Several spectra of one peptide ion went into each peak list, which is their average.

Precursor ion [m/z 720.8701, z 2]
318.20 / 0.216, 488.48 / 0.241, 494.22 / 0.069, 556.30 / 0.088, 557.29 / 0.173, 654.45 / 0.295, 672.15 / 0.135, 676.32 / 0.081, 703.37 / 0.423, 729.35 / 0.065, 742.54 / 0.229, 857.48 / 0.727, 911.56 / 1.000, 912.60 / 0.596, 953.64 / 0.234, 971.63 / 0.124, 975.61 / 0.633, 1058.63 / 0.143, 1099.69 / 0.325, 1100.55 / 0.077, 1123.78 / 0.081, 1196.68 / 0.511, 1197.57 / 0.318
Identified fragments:
857.48: y7+
1196.68: y10+
1099.69: y9+
654.45: y11-H2O++
953.64: y8-NH3+
742.54: y6+
556.30: a5+
1100.55: y9+ isotope
Ranking:
1) DEPELDTQLRPK - 90%
Mods: none
Theoretical neutral mass: 1439.7256 Da
Share of listed intensity explained: 37%
From protein: Putative inorganic phosphate export protein YjbB (yjbB, P0AF43)
Taxon: Escherichia coli

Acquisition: The sample was obtained from Escherichia coli. Ion dissociation was performed by HCD. Fragments were measured at unit resolution, so match them within 0.5 m/z.